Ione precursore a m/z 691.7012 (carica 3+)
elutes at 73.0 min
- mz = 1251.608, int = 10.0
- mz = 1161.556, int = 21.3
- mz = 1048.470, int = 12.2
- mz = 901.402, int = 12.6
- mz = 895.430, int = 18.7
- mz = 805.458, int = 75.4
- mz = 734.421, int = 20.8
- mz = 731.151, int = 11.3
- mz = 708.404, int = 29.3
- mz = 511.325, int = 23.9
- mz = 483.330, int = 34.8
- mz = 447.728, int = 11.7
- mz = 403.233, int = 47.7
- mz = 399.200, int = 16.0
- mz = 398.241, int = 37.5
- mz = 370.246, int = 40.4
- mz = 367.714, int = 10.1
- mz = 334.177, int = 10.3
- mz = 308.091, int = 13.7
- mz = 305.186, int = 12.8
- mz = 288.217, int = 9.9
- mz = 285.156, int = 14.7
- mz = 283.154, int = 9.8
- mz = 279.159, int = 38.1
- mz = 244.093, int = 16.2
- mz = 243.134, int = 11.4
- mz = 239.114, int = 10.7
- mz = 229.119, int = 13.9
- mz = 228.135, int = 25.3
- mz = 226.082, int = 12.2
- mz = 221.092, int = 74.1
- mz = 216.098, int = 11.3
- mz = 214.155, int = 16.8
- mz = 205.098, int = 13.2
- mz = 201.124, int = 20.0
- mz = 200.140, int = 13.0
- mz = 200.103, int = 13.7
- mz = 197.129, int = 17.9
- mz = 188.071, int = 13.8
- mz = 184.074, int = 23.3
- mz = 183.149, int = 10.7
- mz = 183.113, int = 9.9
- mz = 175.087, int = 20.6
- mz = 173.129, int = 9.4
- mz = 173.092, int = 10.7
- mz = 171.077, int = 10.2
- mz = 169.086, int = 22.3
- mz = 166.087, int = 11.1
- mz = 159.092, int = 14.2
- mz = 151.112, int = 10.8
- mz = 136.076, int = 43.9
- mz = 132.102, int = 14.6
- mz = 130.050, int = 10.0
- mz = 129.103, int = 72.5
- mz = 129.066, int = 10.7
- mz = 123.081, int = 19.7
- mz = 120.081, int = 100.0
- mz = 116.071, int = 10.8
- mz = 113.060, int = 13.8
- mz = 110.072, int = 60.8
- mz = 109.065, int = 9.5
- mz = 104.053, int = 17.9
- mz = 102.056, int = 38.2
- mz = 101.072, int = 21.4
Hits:
1. QLGFHSIELNEPPLVHTAA (about even, 60%)
Precursor neutral mass: 2072.082 Da
Annotated peaks:
101.072: a1
102.056: Imm-E
110.072: Imm-H
120.081: Imm-F
200.103: y4(2+)
214.155: a2
399.200: y4
403.233: y8(2+)
447.728: b8-H2O(2+)
708.404: y7
805.458: y8
895.430: b8-NH3
1251.608: b11-NH3

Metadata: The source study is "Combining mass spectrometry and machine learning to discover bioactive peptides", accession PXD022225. Biological source: Mus musculus. Heat-stabilized tissue extracted with 0.5% acetic acid or 6 M urea, 10 kDa MWCO filtration, C8 StageTips, no reduction/alkylation; nano-LC C18 160 min gradient on Q Exactive/QE HF, top6 HCD DDA. Recorded for this sample: material: brain; strain: C57BL/KS; genotype: Lepr db/+; health: lean control; time: age 15 weeks. A protease was not used on the sample before the peptides were measured. The fragments were produced by HCD.